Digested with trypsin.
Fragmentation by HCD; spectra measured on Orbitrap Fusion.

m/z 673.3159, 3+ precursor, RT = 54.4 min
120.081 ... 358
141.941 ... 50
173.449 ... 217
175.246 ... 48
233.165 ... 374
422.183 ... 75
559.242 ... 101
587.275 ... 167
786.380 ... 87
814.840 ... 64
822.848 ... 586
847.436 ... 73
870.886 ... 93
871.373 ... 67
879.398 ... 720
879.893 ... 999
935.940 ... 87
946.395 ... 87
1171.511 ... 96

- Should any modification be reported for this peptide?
  Reportable modification: yes; carbamidomethylation on C10 and carbamidomethylation on C14.

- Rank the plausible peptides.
  1. FLISDRDPQC[Carbamidomethyl]NLHC[Carbamidomethyl]SR: high, 99%

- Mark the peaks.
  immonium F 120.081
a_2+ 233.165
y_3+ 422.183
y_4+ 559.242
y_6+ 786.380
y_13++ 822.848
b_7+ 847.436
y_14-NH3++ 870.886
y_14++ 879.398
y_14++ isotope 879.893
y_15++ 935.940
y_7+ 946.395
y_9+ 1171.511

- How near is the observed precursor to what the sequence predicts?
  The mass error is 0.0 ppm, as the calculated m/z is 673.3159.